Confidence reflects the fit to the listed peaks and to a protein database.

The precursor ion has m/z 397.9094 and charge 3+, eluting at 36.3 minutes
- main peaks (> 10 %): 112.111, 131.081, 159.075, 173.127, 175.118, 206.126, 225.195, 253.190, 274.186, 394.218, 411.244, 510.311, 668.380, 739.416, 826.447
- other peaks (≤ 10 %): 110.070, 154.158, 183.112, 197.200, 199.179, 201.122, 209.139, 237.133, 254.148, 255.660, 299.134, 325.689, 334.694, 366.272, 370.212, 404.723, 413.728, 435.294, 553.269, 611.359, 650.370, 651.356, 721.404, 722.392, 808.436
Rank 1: (+26)-LLISAGTVHVR
Assignment confidence: very likely
Modified residues: an acetaldehyde adduct on the N-terminus; Precursor error: -6.0 ppm; Bonds covered: 9 of 10; From protein: Transcriptional regulator, AsnC family (Fjoh_2805, A5FG46); Residues: 32-42; Observed mass: 1190.706 Da
Fragment matches:
110.070: immonium H
112.111: a1
131.081: int(SA-CO)
159.075: int(SA)
173.127: int(IS-CO)
175.118: y1
183.112: int(IS-H2O)
201.122: int(IS)
206.126: y3++
209.139: int(VH-CO)
225.195: a2
237.133: int(VH)
253.190: b2
255.660: y4++
274.186: y2
325.689: y6-H2O++
334.694: y6++
366.272: b3
370.212: y7++
394.218: y3-NH3
404.723: y8-H2O++
411.244: y3
413.728: y8++
435.294: b4-H2O
510.311: y4
611.359: y5
650.370: y6-H2O
651.356: y6-NH3
668.380: y6
721.404: y7-H2O
722.392: y7-NH3
739.416: y7
808.436: y8-H2O
826.447: y8

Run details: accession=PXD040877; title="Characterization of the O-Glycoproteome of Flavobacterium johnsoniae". Derived from Flavobacterium johnsoniae UW101. Experimental condition: strain: UW101; material: soluble fraction; extract: SDS-PAGE gel bands, trypsin digest. The digestion used trypsin. The mass spectrometer was Orbitrap Fusion Lumos.